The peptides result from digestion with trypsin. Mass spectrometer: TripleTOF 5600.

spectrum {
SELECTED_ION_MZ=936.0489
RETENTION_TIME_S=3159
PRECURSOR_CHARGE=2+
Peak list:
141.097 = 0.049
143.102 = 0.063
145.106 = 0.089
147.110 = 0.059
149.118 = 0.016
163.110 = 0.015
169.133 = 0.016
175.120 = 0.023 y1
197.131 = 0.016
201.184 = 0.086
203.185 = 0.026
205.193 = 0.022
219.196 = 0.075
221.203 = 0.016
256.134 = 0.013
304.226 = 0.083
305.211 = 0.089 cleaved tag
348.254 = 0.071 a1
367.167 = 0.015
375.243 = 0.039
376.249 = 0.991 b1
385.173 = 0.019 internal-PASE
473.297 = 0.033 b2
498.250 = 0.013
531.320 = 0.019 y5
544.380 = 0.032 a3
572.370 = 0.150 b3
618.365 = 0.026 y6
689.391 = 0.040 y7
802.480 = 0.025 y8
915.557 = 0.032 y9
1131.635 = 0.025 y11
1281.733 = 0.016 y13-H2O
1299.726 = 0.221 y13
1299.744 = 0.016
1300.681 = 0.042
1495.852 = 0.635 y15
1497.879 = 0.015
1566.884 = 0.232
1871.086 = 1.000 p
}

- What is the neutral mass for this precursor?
  Take the m/z, subtract 1.00728, multiply what remains by 2, and you get 1870.083 Da.

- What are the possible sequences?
  [iTRAQ8plex]-APVPASELLASGVLSR (0.99)

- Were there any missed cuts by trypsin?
  No.

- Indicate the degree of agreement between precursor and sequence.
  With a calculated m/z of 936.0488, the error comes to +0.1 ppm.